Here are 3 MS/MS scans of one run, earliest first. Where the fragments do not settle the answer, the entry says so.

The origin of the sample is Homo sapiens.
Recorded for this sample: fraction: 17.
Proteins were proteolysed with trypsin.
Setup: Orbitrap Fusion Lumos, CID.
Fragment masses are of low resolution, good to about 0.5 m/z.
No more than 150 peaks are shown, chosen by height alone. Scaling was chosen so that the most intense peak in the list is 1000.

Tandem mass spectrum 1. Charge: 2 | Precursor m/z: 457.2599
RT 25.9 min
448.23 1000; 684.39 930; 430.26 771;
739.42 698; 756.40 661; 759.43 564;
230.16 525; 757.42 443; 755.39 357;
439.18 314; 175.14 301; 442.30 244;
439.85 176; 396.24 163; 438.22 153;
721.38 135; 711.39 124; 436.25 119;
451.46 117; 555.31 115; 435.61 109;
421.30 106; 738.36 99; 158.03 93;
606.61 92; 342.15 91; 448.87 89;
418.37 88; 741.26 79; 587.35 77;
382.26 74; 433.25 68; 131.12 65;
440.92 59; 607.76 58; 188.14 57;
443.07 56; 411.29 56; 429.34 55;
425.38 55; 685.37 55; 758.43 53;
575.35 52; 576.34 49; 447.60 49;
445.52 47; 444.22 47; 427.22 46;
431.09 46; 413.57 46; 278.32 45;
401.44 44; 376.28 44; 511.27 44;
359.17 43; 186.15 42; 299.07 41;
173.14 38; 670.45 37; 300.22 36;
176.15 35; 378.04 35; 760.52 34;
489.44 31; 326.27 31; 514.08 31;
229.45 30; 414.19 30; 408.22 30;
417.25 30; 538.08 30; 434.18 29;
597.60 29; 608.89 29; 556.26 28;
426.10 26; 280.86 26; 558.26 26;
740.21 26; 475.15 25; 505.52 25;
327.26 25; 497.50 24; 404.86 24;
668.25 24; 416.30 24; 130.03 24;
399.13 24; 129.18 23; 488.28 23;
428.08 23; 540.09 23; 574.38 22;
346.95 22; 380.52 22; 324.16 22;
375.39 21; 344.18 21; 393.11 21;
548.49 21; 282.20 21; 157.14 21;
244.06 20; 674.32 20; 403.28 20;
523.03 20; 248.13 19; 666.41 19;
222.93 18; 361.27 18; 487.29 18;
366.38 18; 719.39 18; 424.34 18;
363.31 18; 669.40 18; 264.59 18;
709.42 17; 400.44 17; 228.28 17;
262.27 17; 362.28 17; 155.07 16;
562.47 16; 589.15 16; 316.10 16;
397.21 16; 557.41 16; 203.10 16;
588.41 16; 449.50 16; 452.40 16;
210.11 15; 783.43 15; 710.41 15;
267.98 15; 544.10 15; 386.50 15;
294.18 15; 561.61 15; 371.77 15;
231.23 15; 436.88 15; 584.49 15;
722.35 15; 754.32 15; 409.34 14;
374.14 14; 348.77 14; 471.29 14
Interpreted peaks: no ion series assigned
Matches: none found

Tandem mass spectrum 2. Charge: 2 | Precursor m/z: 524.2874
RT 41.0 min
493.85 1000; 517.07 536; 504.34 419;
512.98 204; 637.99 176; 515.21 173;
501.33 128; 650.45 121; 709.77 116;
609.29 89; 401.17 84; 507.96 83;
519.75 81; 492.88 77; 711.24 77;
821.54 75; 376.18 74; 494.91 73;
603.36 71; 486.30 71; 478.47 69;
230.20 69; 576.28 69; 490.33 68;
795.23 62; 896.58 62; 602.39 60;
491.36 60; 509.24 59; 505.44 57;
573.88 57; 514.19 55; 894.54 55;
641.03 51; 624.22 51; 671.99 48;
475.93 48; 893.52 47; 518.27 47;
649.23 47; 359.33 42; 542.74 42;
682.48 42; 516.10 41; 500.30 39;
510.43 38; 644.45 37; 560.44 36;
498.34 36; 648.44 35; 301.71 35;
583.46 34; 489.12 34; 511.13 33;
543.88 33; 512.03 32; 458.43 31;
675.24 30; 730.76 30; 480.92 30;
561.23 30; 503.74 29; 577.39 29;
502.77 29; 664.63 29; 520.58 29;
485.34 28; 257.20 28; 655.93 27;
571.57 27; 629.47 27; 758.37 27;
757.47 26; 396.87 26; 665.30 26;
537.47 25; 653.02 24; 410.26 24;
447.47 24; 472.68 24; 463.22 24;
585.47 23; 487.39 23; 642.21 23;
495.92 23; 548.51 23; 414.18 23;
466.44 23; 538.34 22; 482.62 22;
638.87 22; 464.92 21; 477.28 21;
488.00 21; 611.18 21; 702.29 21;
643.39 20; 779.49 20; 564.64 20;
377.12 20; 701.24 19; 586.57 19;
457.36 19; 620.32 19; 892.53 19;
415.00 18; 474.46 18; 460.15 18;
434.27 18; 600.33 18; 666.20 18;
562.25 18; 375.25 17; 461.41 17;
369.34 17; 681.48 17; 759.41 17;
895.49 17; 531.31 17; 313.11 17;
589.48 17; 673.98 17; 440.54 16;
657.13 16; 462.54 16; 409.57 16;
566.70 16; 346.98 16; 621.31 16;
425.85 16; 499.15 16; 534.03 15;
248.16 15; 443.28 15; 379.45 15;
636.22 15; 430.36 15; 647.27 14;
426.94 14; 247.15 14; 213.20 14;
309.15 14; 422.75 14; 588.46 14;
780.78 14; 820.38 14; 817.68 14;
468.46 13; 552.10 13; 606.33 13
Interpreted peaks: no ion series assigned
Matches: no confident match

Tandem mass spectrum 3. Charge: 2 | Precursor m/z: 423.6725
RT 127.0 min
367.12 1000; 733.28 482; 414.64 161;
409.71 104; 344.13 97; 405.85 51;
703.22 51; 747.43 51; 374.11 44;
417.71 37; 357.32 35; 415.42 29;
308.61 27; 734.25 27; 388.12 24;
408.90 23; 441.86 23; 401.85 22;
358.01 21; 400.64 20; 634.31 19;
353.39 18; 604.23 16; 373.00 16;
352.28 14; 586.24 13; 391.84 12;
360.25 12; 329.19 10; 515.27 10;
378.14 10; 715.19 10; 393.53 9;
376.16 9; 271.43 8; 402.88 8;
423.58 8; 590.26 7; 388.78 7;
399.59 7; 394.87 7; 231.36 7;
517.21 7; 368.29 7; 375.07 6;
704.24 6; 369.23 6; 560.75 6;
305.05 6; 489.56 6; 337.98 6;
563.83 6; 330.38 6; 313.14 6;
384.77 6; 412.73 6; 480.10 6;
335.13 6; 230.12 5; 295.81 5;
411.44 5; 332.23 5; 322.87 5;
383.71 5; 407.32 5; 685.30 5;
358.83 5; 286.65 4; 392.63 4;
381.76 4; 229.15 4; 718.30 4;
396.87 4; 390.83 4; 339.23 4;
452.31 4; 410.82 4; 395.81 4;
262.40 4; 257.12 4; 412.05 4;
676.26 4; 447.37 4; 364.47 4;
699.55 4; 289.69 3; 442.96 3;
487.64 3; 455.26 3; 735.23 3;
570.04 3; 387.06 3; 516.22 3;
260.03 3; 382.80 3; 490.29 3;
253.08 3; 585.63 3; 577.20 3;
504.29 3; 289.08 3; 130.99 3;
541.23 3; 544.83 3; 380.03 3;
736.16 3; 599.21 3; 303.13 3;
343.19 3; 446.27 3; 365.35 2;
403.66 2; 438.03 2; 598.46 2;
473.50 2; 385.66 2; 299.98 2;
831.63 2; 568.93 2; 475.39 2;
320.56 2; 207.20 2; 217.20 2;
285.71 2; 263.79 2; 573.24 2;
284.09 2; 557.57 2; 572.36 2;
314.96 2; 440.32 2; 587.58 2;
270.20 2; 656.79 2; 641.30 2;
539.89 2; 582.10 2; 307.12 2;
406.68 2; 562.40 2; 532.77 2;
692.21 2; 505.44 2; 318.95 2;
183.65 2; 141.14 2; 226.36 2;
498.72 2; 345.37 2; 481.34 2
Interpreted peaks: no ion series assigned
Matches: no reliable match